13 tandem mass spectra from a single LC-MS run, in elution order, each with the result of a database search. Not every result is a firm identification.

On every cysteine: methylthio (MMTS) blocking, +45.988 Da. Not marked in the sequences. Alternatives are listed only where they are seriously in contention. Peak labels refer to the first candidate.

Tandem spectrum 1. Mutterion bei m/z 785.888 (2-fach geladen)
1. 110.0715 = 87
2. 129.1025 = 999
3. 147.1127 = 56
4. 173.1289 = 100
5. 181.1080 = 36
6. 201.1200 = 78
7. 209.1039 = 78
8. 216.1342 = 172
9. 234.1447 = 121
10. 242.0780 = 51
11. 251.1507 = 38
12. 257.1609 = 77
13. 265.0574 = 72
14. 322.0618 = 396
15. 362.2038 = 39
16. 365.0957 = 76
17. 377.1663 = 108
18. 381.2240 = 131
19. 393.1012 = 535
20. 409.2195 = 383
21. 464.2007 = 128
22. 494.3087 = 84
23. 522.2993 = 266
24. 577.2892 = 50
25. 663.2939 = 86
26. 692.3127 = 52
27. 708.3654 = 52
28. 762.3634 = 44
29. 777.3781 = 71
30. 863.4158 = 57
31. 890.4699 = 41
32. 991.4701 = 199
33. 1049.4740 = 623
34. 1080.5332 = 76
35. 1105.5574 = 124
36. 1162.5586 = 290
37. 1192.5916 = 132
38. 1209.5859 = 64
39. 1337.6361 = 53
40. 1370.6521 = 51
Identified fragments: 110.07 [immonium H], 129.10 [y1-H2O+], 147.11 [y1+], 173.13 [a2+], 181.11 [internal AH-CO], 209.10 [internal AH], 216.13 [y2-H2O+], 234.14 [y2+], 251.15 [internal HI], 362.20 [y3+], 381.22 [a4+], 409.22 [b4+], 494.31 [a5+], 522.30 [b5+], 663.29 [y6+], 708.37 [b7+], 762.36 [y7+], 777.38 [precursor-NH3++], 863.42 [y8+], 890.47 [b9-H2O+], 1049.47 [y10+], 1080.53 [b11+], 1162.56 [y11+], 1337.64 [b13+], 1370.65 [y13+]
Assignment: TVAHIGETVGDEQSK (confidence 0.99)

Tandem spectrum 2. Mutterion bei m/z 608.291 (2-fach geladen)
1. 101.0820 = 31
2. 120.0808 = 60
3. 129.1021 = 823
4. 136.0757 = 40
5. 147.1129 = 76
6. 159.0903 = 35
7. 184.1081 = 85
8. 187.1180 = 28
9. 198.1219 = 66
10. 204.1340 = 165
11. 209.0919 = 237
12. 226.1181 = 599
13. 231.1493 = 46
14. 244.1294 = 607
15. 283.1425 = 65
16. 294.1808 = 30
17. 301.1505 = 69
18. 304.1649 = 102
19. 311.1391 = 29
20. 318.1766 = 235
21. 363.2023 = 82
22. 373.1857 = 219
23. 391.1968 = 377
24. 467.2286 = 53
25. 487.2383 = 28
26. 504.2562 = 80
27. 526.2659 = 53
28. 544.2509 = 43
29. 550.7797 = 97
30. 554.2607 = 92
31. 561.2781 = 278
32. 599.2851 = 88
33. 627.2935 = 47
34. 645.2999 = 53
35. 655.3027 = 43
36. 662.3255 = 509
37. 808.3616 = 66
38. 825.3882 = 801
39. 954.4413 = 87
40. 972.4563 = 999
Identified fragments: none
Assignment: not identified

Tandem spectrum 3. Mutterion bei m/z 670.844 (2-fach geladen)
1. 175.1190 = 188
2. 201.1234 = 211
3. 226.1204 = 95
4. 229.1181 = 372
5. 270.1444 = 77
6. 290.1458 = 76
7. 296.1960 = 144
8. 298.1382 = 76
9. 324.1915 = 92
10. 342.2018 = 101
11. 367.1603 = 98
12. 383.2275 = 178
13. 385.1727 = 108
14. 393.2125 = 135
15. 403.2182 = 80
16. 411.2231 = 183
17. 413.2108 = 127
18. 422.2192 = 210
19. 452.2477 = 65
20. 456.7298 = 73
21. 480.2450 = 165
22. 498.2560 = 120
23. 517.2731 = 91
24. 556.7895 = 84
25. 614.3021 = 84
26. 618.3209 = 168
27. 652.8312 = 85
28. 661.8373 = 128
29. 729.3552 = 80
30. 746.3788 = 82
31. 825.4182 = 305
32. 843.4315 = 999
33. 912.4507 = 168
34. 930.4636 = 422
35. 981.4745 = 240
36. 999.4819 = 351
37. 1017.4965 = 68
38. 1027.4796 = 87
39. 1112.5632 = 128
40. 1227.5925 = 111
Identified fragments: 175.12 [y1+], 201.12 [a2+], 226.12 [internal PQ], 229.12 [b2+], 270.14 [internal LS[Dehydrated]S], 290.15 [y2+], 298.14 [internal DLS[Dehydrated]], 324.19 [b3-H2O+], 342.20 [b3+], 383.23 [a4+], 385.17 [internal DLS[Dehydrated]S], 393.21 [b4-H2O+], 411.22 [b4+], 413.21 [y7-H2O++], 422.22 [y7++], 456.73 [y8-H2O++], 480.25 [b5-H2O+], 498.26 [b5+], 517.27 [y4+], 556.79 [y10++], 614.30 [y11++], 618.32 [y5+], 661.84 [precursor-H2O++], 729.36 [y6-NH3+], 746.38 [y6+], 825.42 [y7-H2O+], 843.43 [y7+], 912.45 [y8-H2O+], 930.46 [y8+], 981.47 [y9-H2O+], 999.48 [y9+], 1112.56 [y10+], 1227.59 [y11+]
Assignment: LDLS[Dehydrated]SPQTNLDR (confidence 0.70); LDLSS[Dehydrated]PQTNLDR (confidence 0.15)

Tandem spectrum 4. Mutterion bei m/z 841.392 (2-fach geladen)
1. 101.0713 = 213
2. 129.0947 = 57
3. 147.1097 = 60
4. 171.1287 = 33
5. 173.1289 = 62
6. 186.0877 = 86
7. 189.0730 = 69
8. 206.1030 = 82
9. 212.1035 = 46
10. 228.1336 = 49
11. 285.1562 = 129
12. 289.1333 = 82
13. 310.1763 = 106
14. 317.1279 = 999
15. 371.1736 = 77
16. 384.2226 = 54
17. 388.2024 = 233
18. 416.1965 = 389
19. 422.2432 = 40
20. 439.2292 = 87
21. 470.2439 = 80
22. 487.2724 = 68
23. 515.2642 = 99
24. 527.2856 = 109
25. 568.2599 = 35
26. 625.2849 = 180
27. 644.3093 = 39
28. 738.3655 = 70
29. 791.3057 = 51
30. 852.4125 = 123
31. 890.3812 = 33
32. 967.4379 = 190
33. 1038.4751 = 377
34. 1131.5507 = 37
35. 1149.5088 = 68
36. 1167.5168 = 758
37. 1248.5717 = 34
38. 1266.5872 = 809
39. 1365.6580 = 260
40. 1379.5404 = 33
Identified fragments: none
Assignment: no peptide assigned

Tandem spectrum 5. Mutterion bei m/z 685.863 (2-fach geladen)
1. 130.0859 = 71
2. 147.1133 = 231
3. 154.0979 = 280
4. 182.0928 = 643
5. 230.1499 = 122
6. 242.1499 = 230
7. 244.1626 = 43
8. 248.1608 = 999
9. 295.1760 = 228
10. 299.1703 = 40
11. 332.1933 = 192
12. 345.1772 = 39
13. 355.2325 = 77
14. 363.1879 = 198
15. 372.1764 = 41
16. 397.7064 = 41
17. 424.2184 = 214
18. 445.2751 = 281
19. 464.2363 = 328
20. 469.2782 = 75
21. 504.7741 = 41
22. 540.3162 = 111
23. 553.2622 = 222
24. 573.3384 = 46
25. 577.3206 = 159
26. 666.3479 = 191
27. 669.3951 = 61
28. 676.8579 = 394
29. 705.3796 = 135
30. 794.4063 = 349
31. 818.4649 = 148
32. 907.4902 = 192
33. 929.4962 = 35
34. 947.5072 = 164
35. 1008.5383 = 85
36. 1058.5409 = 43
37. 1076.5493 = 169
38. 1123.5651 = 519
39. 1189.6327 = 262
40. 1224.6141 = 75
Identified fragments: none
Assignment: unassigned

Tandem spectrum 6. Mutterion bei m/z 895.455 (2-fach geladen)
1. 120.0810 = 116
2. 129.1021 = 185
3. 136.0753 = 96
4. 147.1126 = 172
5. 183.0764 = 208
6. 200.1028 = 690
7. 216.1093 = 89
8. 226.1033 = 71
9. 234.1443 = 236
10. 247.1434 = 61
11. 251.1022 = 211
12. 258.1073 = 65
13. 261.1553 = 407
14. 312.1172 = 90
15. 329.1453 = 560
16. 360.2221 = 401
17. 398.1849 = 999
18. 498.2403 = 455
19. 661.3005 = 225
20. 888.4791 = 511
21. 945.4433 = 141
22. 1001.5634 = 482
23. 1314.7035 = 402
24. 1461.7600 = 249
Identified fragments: 120.08 [immonium F], 129.10 [y1-H2O+], 147.11 [y1+], 183.08 [b2-NH3+], 200.10 [b2+], 258.11 [internal QE], 261.16 [y2+], 312.12 [b3-NH3+], 329.15 [b3+], 360.22 [y3+], 661.30 [b6+], 888.48 [y8+], 1001.56 [y9+], 1314.70 [y12+], 1461.76 [y13+]
Assignment: AQEFANQLANTEIVNK (confidence 0.99)

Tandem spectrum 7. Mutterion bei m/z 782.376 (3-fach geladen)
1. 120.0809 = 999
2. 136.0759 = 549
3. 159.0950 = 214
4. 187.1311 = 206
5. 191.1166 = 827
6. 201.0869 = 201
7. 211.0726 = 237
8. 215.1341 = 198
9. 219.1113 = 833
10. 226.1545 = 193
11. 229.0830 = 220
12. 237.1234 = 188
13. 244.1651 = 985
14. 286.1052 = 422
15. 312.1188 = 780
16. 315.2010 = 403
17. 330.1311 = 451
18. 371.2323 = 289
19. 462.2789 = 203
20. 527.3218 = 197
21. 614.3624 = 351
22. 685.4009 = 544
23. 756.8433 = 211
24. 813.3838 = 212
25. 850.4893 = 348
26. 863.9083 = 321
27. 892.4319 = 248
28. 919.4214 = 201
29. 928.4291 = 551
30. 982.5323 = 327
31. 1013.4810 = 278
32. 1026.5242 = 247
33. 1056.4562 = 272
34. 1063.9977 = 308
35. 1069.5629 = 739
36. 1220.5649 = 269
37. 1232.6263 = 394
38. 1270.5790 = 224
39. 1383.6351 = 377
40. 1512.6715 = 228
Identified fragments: 120.08 [immonium F], 136.08 [immonium Y], 191.12 [a2+], 219.11 [b2+], 226.15 [y2-H2O+], 244.17 [y2+], 315.20 [y3+], 756.84 [y12++], 813.38 [y13++], 863.91 [y14++], 892.43 [y7+], 919.42 [y15-H2O++], 928.43 [y15++], 1013.48 [y17++], 1064.00 [y18++], 1220.56 [y10+], 1383.64 [y11+], 1512.67 [y12+]
Assignment: FATGIETLEYN[Deamidated]NVNHYYAPK (confidence 0.50); FATGIETLEYNN[Deamidated]VNHYYAPK (confidence 0.45)

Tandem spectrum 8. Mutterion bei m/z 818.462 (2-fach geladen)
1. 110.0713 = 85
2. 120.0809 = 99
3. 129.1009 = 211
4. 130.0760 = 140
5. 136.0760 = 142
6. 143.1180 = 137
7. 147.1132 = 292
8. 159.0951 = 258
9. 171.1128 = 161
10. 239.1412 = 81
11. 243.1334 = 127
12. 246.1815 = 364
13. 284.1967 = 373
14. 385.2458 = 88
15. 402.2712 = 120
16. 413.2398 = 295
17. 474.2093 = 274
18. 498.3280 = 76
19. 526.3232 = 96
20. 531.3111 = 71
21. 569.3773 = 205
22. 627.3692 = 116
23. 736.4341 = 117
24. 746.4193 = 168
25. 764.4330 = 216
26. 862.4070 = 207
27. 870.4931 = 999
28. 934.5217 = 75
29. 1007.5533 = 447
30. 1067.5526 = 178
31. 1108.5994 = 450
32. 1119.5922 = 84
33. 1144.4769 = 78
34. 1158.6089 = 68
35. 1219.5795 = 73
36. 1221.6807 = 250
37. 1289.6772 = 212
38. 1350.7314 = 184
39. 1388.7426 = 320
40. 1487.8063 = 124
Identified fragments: 110.07 [immonium H], 129.10 [y1-H2O+], 143.12 [a2+], 147.11 [y1+], 171.11 [b2+], 243.13 [internal LE], 246.18 [y2+], 284.20 [b3+], 385.25 [y4-NH3+], 402.27 [y4+], 413.24 [b4+], 498.33 [a5+], 526.32 [b5+], 531.31 [y5+], 627.37 [b6+], 736.43 [a7+], 746.42 [b7-H2O+], 764.43 [b7+], 870.49 [y8+], 1007.55 [y9+], 1108.60 [y10+], 1221.68 [y11+], 1289.68 [b12+], 1350.73 [y12+], 1388.74 [b13+], 1487.81 [b14+]
Assignment: GLLELTHPLEEGVVK picked at isotope +2 (confidence 0.99)

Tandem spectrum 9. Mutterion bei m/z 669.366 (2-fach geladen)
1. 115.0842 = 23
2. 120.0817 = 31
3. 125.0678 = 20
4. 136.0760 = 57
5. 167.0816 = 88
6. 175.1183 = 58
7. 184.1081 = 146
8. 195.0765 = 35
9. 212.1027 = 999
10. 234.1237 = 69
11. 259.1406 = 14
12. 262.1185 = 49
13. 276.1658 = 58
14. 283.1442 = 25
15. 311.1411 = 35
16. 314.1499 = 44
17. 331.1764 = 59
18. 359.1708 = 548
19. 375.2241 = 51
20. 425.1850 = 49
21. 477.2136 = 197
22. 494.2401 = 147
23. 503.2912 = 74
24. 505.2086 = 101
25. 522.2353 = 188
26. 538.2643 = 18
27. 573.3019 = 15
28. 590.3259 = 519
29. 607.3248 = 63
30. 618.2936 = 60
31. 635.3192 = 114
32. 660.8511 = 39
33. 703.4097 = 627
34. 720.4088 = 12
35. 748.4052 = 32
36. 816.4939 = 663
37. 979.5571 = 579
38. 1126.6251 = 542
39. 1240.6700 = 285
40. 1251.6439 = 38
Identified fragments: 120.08 [immonium F], 136.08 [immonium Y], 175.12 [y1+], 184.11 [a2+], 195.08 [b2-NH3+], 212.10 [b2+], 234.12 [internal NF-CO], 259.14 [y2-NH3+], 262.12 [internal NF], 276.17 [y2+], 283.14 [internal FY-CO], 311.14 [internal FY], 331.18 [a3+], 359.17 [b3+], 425.19 [internal NFY], 494.24 [a4+], 503.29 [y4+], 505.21 [b4-NH3+], 522.24 [b4+], 538.26 [internal NFYL], 573.30 [y5-NH3+], 590.33 [y5+], 607.32 [a5+], 618.29 [b5-NH3+], 635.32 [b5+], 660.85 [precursor-NH3++], 703.41 [y6+], 720.41 [a6+], 748.41 [b6+], 816.49 [y7+], 979.56 [y8+], 1126.63 [y9+], 1240.67 [y10+]
Assignment: PNFYLISQVTR (confidence 0.99)

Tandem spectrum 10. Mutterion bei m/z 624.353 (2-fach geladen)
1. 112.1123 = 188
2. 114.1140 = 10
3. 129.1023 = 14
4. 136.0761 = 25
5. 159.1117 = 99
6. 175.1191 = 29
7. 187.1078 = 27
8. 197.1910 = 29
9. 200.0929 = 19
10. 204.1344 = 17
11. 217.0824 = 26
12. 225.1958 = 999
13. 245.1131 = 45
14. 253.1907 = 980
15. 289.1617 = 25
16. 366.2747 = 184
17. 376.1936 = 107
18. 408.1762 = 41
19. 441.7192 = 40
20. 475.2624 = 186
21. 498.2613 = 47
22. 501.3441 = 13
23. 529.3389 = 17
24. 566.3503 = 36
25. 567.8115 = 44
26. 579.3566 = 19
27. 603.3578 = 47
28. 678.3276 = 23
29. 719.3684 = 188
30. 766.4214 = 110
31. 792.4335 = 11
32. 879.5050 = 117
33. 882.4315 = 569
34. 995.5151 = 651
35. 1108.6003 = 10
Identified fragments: none
Assignment: no peptide assigned

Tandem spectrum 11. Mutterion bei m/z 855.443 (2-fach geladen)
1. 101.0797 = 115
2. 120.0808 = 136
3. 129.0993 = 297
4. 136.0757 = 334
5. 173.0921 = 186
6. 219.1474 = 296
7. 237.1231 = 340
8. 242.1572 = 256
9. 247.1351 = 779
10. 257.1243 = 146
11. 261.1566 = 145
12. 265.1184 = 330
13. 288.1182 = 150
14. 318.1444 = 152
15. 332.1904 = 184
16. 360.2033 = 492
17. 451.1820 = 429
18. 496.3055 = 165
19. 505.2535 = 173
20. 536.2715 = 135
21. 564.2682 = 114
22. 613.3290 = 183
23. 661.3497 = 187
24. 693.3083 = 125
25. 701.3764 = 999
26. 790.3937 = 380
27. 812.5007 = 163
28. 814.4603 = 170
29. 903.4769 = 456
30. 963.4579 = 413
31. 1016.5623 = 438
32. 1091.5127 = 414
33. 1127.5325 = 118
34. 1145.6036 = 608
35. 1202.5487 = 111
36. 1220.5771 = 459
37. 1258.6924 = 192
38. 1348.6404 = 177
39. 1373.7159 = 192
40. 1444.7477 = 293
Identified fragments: 136.08 [immonium Y], 173.09 [internal TA], 237.12 [a2+], 261.16 [y2+], 265.12 [b2+], 288.12 [internal TAD], 318.14 [b3-H2O+], 332.19 [y3+], 451.18 [b4+], 536.27 [a5+], 564.27 [b5+], 661.35 [y6+], 693.31 [b6+], 790.39 [y7+], 903.48 [y8+], 1016.56 [y9+], 1145.60 [y10+], 1258.69 [y11+], 1373.72 [y12+], 1444.75 [y13+]
Assignment: YTADIELLETDIANK picked at isotope +1 (confidence 0.90)

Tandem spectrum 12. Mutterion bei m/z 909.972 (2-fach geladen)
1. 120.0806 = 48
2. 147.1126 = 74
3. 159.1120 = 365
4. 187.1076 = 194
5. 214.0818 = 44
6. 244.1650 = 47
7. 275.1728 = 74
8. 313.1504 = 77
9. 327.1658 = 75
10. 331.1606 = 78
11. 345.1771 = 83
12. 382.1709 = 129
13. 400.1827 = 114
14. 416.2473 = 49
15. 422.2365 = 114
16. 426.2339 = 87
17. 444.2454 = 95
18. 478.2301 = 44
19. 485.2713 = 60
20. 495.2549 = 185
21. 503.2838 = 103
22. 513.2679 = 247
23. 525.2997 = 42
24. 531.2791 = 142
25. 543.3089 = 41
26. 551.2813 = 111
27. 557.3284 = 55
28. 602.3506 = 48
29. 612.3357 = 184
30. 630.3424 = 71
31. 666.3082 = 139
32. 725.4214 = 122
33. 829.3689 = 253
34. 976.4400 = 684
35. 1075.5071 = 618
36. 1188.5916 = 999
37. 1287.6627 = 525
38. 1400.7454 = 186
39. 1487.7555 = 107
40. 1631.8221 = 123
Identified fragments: 120.08 [immonium F], 147.11 [y1+], 159.11 [a2+], 187.11 [b2+], 275.17 [y2+], 313.15 [b4-H2O+], 331.16 [b4+], 345.18 [internal GSSL], 400.18 [b5-H2O+], 422.24 [y3+], 503.28 [a6+], 513.27 [b6-H2O+], 531.28 [b6+], 551.28 [y4+], 602.35 [a7+], 612.34 [b7-H2O+], 630.34 [b7+], 666.31 [y5+], 725.42 [b8-H2O+], 829.37 [y6+], 976.44 [y7+], 1075.51 [y8+], 1188.59 [y9+], 1287.66 [y10+], 1400.75 [y11+], 1631.82 [y14+]
Assignment: SVGSSLVLVFYDEFQK picked at isotope +1 (confidence 0.99)

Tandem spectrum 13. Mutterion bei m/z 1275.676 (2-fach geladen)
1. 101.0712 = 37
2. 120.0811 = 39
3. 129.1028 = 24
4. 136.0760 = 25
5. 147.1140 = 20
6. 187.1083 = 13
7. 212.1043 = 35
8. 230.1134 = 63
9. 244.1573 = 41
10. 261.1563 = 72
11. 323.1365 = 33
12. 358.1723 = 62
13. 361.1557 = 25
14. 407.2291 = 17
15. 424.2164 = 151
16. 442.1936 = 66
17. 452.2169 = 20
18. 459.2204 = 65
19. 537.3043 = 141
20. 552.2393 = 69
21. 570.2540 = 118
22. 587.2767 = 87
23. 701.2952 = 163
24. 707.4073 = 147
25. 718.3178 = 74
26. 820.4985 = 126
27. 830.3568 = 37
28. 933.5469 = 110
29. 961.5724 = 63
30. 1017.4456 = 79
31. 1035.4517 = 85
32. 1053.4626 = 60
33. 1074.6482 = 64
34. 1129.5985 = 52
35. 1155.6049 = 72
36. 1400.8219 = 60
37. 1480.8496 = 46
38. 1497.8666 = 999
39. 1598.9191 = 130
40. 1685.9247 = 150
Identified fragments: 101.07 [a1+], 120.08 [immonium F], 129.10 [y1-H2O+], 136.08 [immonium Y], 147.11 [y1+], 212.10 [b2-H2O+], 230.11 [b2+], 261.16 [y2+], 358.17 [b3+], 361.16 [internal TQM], 424.22 [y3+], 442.19 [b4-NH3+], 452.22 [internal PPQ[Deamidated]Q], 459.22 [b4+], 537.30 [y4+], 570.25 [b5-NH3+], 587.28 [b5+], 701.30 [b6-NH3+], 707.41 [y6+], 718.32 [b6+], 820.50 [y7+], 1035.45 [b9-H2O+], 1053.46 [b9+], 1400.82 [y12+], 1480.85 [y13-NH3+], 1497.87 [y13+], 1598.92 [y14+], 1685.92 [y15+]
Assignment: QTQTQMFSTPPQ[Deamidated]QLILGIIYNK (confidence 0.45); QTQTQMFSTPPQQ[Deamidated]LILGIIYNK (confidence 0.45); something unlisted (confidence 0.10)

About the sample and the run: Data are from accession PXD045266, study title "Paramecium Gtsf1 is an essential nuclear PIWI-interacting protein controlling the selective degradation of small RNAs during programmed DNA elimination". The sample was obtained from Paramecium triaurelia. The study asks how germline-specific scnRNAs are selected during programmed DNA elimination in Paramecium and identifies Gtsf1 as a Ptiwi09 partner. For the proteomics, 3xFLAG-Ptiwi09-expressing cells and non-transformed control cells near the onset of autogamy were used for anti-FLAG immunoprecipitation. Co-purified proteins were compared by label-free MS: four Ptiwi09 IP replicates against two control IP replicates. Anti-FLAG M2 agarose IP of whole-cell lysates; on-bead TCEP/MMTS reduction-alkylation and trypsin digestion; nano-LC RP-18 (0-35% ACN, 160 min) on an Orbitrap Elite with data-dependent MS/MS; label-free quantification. The sample: strain: 51; material: whole cells; time: about 1.5 h before onset of autogamy; extract: anti-FLAG immunoprecipitation. Cleavage enzyme: trypsin. MS instrument: LTQ Orbitrap Elite.